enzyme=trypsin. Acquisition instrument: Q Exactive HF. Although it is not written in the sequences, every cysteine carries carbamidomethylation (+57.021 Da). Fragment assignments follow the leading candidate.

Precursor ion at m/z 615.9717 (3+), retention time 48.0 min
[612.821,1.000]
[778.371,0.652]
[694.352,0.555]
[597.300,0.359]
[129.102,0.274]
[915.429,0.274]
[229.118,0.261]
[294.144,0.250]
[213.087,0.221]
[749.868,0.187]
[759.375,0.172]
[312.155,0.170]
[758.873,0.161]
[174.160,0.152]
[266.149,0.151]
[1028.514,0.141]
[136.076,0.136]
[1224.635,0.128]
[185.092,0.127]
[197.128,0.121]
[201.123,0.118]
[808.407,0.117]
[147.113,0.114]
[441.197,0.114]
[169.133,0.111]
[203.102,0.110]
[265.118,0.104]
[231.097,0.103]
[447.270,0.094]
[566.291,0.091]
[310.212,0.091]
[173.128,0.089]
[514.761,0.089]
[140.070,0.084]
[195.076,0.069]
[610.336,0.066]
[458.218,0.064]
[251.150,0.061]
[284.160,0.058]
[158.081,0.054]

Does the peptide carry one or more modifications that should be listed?
No reportable modification.

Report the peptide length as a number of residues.
It contains 15 residues.

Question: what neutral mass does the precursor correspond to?
1844.893 Da, which is the difference m/z − 1.00728 multiplied by 3.

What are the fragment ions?
  147.113 y1
  566.291 y4
  778.371 y6
  915.429 y7
  458.218 y7²⁺
  1028.514 y8
  514.761 y8²⁺
  1224.635 y10
  612.821 y10²⁺
  694.352 y11²⁺
  758.873 y12²⁺
  808.407 y13²⁺
  231.097 b2
  129.102 y1-H2O
  749.868 y12-H2O²⁺
  213.087 b2-H2O
  312.155 b3-H2O
  441.197 b4-H2O
  203.102 a2
  169.133 int PV-CO
  173.128 int TV-CO
  197.128 int PV
  201.123 int TV
  229.118 int VE
  251.150 int LH
  310.212 int PVL
  447.270 int PVLH
  136.076 immonium Y
  759.375 y12²⁺ M+1

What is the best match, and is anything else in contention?
ETVEYPVLHPDQYQK 0.99

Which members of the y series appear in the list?
y1, y4, y6, y7, y8, y10, y11, y12 and y13.